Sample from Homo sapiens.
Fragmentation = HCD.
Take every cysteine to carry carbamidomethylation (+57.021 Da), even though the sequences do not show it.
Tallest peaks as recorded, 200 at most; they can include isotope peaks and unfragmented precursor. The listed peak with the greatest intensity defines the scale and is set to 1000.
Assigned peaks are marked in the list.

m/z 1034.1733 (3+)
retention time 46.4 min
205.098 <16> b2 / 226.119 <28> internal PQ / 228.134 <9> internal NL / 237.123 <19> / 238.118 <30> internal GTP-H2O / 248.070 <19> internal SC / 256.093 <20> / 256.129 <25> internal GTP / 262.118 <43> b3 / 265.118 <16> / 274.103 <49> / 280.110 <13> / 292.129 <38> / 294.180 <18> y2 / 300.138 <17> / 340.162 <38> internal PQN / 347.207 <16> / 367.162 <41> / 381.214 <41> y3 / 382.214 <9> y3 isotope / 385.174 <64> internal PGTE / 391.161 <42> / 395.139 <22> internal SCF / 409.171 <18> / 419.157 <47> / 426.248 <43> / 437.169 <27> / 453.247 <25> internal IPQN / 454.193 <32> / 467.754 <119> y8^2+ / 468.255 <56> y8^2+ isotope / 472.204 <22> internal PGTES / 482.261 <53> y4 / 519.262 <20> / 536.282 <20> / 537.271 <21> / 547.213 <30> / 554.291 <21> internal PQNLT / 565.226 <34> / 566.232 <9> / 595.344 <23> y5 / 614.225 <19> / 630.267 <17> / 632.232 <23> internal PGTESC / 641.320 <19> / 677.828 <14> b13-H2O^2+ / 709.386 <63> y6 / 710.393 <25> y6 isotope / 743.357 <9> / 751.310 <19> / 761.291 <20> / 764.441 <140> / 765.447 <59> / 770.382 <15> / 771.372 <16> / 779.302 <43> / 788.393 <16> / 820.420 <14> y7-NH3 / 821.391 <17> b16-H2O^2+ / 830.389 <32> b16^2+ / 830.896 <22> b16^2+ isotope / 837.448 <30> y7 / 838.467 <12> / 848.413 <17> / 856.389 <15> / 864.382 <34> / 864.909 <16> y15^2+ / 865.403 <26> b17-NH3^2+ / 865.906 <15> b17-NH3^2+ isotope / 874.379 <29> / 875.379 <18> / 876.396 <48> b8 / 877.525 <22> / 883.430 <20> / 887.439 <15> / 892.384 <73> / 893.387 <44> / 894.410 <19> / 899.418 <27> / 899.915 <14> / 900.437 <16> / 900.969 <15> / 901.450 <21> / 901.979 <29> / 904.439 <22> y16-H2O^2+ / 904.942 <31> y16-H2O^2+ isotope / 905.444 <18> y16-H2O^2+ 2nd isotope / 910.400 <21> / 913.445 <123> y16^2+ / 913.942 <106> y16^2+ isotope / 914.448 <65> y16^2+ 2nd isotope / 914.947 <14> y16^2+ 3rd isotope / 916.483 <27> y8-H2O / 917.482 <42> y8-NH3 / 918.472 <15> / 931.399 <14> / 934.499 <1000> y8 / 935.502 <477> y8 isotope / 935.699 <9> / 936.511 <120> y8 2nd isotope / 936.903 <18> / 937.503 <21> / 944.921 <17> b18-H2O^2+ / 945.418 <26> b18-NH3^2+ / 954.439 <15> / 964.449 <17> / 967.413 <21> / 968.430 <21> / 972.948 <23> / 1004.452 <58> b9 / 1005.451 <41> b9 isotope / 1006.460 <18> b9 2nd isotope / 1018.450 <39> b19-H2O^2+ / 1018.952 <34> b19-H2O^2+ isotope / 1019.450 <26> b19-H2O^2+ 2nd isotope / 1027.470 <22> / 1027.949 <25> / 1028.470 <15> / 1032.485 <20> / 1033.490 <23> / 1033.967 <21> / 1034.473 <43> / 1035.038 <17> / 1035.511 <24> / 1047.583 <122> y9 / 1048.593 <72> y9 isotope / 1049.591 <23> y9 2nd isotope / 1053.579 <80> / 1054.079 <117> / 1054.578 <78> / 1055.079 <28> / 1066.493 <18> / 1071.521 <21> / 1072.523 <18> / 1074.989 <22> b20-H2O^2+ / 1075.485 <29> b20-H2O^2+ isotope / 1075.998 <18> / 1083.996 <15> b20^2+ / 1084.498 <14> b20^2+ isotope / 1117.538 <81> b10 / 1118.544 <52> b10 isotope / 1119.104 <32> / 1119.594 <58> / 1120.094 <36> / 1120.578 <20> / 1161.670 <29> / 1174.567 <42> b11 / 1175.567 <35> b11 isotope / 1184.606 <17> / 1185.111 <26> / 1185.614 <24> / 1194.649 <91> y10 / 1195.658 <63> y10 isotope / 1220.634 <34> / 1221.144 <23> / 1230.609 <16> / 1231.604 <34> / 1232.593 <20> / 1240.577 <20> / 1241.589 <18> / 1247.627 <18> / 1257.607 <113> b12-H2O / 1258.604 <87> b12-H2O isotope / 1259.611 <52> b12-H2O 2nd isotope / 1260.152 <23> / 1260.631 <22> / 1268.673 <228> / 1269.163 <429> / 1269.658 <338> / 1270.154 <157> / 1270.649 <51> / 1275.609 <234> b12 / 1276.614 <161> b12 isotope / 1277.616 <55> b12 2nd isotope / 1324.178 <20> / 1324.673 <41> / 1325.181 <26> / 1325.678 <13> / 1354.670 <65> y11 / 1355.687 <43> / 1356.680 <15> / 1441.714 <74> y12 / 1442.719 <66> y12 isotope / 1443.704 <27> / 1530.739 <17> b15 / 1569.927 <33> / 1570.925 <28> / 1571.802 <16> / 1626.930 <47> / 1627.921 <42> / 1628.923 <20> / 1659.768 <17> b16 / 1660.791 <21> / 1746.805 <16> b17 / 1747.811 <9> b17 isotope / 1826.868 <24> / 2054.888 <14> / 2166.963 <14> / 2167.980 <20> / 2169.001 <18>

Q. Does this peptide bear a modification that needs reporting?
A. Negative.

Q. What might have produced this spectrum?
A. GFGLSNYHQLGTPGTESCFIPQNLTSFK (secure, 99%)

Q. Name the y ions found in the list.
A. y2, y3, y4, y5, y6, y7, y8, y9, y10, y11, y12, y15 and y16.

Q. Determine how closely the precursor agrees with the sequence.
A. The m/z should be 1034.1660 in theory, so the error is +7.1 ppm.